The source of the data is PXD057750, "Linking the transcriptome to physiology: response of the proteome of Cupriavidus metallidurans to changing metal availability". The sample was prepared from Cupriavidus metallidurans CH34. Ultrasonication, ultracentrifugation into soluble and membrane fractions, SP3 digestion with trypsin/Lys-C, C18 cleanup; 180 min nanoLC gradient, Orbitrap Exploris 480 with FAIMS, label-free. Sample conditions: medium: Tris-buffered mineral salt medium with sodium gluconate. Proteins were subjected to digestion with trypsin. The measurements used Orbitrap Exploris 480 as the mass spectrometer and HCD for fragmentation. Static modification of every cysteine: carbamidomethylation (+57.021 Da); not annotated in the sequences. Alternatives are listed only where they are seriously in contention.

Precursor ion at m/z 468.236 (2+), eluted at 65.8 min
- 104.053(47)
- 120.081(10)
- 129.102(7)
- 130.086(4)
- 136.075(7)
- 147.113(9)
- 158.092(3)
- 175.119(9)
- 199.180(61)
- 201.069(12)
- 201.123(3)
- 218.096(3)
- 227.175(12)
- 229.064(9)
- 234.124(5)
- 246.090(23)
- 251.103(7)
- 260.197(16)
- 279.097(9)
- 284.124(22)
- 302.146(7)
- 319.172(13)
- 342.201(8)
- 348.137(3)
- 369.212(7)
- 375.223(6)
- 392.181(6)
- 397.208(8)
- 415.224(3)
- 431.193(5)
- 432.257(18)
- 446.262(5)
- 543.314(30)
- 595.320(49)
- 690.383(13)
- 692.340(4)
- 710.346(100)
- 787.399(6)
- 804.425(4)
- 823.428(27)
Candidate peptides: {"MNFPADLK": "confident, 99%"}
Formula: C42H66N10O12S
Calculated mass: 934.4582 Da
Share of listed intensity explained: 38%
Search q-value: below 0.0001
From protein: Glycine cleavage system H protein (gcvH, Q1LHM3)
Species: Cupriavidus metallidurans
Residues the ladder does not order: none
Explained peaks: 104.053 (imm(M)); 120.081 (imm(F)); 129.102 (y1-18); 130.086 (y1-17); 147.113 (y1); 218.096 (a2); 229.064 (b2-17); 246.090 (b2); 260.197 (y2); 284.124 (int PAD); 375.223 (y3); 397.208 (int PADL); 431.193 (int FPAD); 446.262 (y4); 543.314 (y5); 690.383 (y6); 787.399 (y7-17); 804.425 (y7)
Another precursor seems to contribute: LLDYLSGR [z=2] - 175.119 (y1); 227.175 (b2); 319.172 (y3); 342.201 (b3); 432.257 (y4); 595.320 (y5); 710.346 (y6); 823.428 (y7)